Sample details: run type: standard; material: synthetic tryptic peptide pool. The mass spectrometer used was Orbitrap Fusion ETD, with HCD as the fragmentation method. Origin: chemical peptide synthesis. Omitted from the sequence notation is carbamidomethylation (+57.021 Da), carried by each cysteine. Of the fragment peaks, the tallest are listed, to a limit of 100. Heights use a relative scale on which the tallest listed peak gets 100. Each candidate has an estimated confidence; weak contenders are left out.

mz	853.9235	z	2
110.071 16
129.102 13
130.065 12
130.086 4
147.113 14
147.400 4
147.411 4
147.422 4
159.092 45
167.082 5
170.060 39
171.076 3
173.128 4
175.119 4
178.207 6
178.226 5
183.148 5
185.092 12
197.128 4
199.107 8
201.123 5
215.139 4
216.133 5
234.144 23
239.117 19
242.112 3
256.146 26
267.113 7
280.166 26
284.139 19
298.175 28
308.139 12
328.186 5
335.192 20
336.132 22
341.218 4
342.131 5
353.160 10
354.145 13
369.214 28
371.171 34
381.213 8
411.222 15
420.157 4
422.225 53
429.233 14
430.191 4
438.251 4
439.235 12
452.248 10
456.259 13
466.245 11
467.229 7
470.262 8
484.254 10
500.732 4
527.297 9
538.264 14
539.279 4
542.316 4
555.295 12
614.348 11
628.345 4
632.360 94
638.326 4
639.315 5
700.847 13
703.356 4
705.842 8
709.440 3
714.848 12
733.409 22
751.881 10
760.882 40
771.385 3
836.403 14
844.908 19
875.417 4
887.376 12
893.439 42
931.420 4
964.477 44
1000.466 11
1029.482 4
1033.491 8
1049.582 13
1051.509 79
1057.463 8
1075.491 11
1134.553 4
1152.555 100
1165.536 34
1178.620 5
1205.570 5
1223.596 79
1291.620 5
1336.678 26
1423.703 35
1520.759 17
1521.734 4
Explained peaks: y(1) = 147.113, y(2) = 234.144, y(3) = 335.192, y(4) = 422.225, y(6) = 632.360, y(7) = 733.409, y(8) = 893.439, y(9) = 964.477, y(10) = 1051.509, y(11) = 1152.555, y(12) = 1223.596, y(13) = 1336.678, y(14) = 1423.703, y(15) = 1520.759, y(15)^2+ = 760.882, b(2) = 284.139, b(3) = 371.171, b(4) = 484.254, b(5) = 555.295, b(10) = 1075.491, y(1)-H2O = 129.102, y(1)-NH3 = 130.086, y(2)-H2O = 216.133, y(6)-H2O = 614.348, y(10)-H2O = 1033.491, y(11)-H2O = 1134.553, y(14)-H2O^2+ = 703.356, y(15)-H2O^2+ = 751.881, b(3)-H2O = 353.160, b(4)-H2O = 466.245, b(6)-H2O = 638.326, a(2) = 256.146, a(4) = 456.259, a(5) = 527.297, internal-PS-H2O = 167.082, internal-SL-CO = 173.128, internal-PS = 185.092, internal-TP = 199.107, internal-SL = 201.123, internal-PSL-H2O = 280.166, internal-PSL = 298.175, internal-PSLA = 369.214, internal-TSAC = 420.157, internal-PSLAT = 470.262, immonium W = 159.092
First choice: WPSLATSACTPISTSK
Certainty: 99%
Modifications: only the fixed ones
Precursor error: -1.2 ppm
Backbone bonds with an ion: 14 of 15
Measured neutral mass: 1705.832 Da
Stretches of unproven order: P11-I12